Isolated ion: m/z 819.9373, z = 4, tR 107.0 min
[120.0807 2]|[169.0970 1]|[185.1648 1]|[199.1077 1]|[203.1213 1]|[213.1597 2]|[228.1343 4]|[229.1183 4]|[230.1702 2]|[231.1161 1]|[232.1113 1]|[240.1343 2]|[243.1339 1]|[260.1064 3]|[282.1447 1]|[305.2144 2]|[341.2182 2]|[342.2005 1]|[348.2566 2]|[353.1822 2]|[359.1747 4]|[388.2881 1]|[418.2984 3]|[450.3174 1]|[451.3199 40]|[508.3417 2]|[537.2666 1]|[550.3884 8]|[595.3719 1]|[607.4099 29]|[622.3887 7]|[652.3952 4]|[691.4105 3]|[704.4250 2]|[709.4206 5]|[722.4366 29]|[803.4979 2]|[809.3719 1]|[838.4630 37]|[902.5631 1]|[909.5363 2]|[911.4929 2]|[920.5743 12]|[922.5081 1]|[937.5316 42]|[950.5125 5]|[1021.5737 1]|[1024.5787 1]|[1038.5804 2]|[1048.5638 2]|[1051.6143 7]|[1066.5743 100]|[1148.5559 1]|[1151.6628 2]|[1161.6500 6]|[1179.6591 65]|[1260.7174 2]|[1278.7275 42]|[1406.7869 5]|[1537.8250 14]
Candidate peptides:
1. (ac)-AAPAAPAEPQASGAPELPVC(cam)LLVLGMAGSGK(tmtpro), probable
Modified residues: acetylation on the N-terminus, carbamidomethylation on C20 and a TMTpro tag on K31
Bond coverage: 8 of 30
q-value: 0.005
From protein: GPN-loop GTPase (Gpn1, A0A8I6ATM7)
Residues: 2-32
Protein's organism: Rattus norvegicus
Precursor neutral mass: 3275.720 Da
Ions assigned: 451.3199 y1, 508.3417 y2, 595.3719 y3, 652.3952 y4, 911.4929 y7, 1024.5787 y8, 282.1447 b3, 353.1822 b4, 1537.8250 y29-H2O²⁺, 305.2144 cleaved tag

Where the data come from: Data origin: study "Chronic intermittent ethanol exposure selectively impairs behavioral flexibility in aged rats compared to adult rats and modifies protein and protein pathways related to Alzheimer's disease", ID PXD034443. Derived from Rattus norvegicus. Experimental condition: material: hippocampus; time: aged (70 weeks old at start); tmt mix: ethanol gavage and water gavage rats; fraction: 9. Digestion of the proteins employed trypsin. The instrument used was Q Exactive HF.